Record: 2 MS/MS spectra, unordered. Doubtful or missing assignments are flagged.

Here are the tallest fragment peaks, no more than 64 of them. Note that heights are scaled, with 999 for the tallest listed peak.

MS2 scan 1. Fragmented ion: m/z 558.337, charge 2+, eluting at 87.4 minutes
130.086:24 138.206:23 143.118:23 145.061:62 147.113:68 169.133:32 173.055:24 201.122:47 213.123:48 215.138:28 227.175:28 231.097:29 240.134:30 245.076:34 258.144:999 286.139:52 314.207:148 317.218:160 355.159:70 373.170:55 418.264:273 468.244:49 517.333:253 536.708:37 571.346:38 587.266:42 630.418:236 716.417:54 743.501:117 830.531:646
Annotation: 147.113: y1, 317.218: y3, 418.264: y4, 517.333: y5, 630.418: y6, 743.501: y7, 830.531: y8, 173.055: b1, 286.139: b2, 373.170: b3, 130.086: y1-NH3, 355.159: b3-H2O, 468.244: b4-H2O, 145.061: a1, 258.144: a2, 201.122: LS internal, 227.175: LI internal, 314.207: LSL internal
Candidates, best first:
1. (+57.02)-DLSLIVTGLK, moderate, 80%
2. D(+57.02)LSLIVTGLK, very weak, 5%
The site of the modification is ambiguous.

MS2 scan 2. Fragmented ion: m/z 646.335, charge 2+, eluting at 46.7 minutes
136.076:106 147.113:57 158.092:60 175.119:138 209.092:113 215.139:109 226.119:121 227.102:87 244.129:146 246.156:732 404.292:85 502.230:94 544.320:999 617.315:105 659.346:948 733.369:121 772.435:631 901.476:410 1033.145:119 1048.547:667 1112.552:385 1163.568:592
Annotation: 175.119: y1, 246.156: y2, 544.320: y5, 659.346: y6, 772.435: y7, 901.476: y8, 1048.547: y9, 1163.568: y10, 244.129: b2, 158.092: y1-NH3, 226.119: b2-H2O, 227.102: b2-NH3, 502.230: b4-H2O
Candidates, best first:
1. KDFELN(+0.98)ALNAR, moderate, 80%
2. KDFELNALN(+0.98)AR, very weak, 20%
The site of the modification is ambiguous.

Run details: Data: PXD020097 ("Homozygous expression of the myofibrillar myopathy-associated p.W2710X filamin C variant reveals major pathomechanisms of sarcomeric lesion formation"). The sample comes from Mus musculus. Sample conditions: material: soleus muscle fiber sarcoplasm, laser-microdissected; extract: tryptic digest. The peptides result from digestion with trypsin. Data acquired on Q Exactive.